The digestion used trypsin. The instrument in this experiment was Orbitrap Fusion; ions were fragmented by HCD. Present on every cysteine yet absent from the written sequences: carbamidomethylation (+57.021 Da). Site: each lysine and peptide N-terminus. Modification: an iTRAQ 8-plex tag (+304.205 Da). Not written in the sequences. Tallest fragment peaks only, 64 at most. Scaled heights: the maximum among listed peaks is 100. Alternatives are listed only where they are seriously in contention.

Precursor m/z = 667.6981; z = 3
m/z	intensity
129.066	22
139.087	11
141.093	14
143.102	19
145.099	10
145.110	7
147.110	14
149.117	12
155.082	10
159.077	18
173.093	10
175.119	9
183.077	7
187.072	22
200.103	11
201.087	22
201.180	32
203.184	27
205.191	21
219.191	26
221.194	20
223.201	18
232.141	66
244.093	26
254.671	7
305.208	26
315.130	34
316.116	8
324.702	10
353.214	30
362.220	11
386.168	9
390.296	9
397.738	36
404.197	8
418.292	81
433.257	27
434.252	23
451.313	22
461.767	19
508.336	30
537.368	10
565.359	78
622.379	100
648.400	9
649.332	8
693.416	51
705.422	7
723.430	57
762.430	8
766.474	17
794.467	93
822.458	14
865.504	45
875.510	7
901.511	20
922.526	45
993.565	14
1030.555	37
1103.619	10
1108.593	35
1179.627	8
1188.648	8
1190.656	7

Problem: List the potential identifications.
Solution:
1. LFTGAAGADAEAGGGK 99%

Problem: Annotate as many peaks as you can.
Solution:
451.313,y1
508.336,y2
254.671,y2 2+
622.379,y4
693.416,y5
822.458,y6
418.292,b1
565.359,b2
723.430,b4
794.467,b5
865.504,b6
922.526,b7
993.565,b8
1108.593,b9
1179.627,b10
648.400,b3-H2O
705.422,b4-H2O
390.296,a1
537.368,a2
766.474,a5
129.066,internal GA
159.077,internal TG
173.093,internal AE-CO
183.077,internal AE-H2O
187.072,internal AD
200.103,internal GAA
201.087,internal AE
244.093,internal GAD
315.130,internal AGAD